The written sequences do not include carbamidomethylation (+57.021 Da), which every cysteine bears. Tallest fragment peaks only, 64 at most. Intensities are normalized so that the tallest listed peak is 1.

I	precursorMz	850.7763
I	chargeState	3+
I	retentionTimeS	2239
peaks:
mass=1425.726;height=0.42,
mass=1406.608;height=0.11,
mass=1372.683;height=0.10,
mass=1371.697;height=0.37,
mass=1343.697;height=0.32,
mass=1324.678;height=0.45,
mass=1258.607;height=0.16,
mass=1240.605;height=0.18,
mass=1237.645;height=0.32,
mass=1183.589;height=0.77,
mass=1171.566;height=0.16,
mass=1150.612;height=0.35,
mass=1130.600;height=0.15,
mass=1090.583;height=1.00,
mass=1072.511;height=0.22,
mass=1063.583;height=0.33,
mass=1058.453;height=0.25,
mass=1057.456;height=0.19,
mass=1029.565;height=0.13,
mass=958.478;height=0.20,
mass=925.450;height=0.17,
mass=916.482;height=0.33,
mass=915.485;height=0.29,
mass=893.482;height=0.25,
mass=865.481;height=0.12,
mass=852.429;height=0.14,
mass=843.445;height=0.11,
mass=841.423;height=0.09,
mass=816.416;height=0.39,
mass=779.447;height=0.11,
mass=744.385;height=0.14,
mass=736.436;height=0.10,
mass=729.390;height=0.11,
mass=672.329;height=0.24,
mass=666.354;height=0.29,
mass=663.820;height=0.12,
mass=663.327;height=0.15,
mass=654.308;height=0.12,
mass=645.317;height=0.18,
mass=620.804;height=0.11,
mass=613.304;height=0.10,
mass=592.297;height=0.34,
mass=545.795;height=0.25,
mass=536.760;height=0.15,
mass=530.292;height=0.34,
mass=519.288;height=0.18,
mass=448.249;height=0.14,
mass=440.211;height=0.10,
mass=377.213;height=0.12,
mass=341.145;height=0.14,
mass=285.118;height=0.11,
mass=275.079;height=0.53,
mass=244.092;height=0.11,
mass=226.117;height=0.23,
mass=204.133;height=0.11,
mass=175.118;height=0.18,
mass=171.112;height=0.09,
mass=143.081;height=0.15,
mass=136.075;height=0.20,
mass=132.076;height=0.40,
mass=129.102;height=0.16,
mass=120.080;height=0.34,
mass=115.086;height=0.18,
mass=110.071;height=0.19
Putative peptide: LPNTHLVMHGSSSVPQEYLATIR
Confidence: low, 60%
Measured neutral mass: 2549.307 Da
Assignments: 175.118 (y1+), 736.436 (y6+), 865.481 (y7+), 1090.583 (y9+), 545.795 (y9++), 672.329 (b13-H2O++), 110.071 (immonium H), 136.075 (immonium Y)

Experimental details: Conditions of this sample: organism: human gut metagenome; material: feces (ex vivo cultured gut microbiota). Digestion protease: trypsin. For these measurements the instrument was Orbitrap Exploris 480 and fragmentation was done by HCD.